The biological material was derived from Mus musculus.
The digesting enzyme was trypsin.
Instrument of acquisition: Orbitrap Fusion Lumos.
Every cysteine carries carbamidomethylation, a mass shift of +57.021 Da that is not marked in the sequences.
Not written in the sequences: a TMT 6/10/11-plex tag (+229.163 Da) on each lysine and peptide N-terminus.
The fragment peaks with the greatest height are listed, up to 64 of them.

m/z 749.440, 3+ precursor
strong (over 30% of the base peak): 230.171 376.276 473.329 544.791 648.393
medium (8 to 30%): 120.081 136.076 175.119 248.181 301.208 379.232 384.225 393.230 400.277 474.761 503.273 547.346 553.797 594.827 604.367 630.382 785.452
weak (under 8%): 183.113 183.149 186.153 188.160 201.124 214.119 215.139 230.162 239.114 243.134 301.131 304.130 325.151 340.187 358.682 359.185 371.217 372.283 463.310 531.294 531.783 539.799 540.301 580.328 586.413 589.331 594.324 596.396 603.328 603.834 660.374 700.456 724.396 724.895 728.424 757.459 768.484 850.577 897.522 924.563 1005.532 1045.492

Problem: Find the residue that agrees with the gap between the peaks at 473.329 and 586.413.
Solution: The residue mass of leucine or isoleucine (L/I) is 113.084, which matches the gap of 113.084.

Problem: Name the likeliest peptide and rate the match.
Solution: AVFTHYGTVLEVNIPK - 99%

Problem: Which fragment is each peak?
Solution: 376.276 (y1); 473.329 (y2); 586.413 (y3); 700.456 (y4); 301.208 (b1); 400.277 (b2); 547.346 (b3); 648.393 (b4); 785.452 (b5); 393.230 (b5 2+); 474.761 (b6 2+); 1005.532 (b7); 503.273 (b7 2+); 553.797 (b8 2+); 603.328 (b9 2+); 724.396 (b11 2+); 630.382 (b4-H2O); 384.225 (b5-H2O 2+); 544.791 (b8-H2O 2+); 594.324 (b9-H2O 2+); 372.283 (a2); 757.459 (a5); 183.113 (int TV-H2O); 201.124 (int TV); 214.119 (int VN); 215.139 (int LE-CO); 239.114 (int TH); 243.134 (int LE); 301.131 (int HY); 120.081 (F immonium); 136.076 (Y immonium); 230.171 (cleaved tag); 603.834 (b9 2+ isotope); 724.895 (b11 2+ isotope)

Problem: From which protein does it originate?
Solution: RNA-binding protein 28 (Rbm28, Q8CGC6), residues 132 to 147.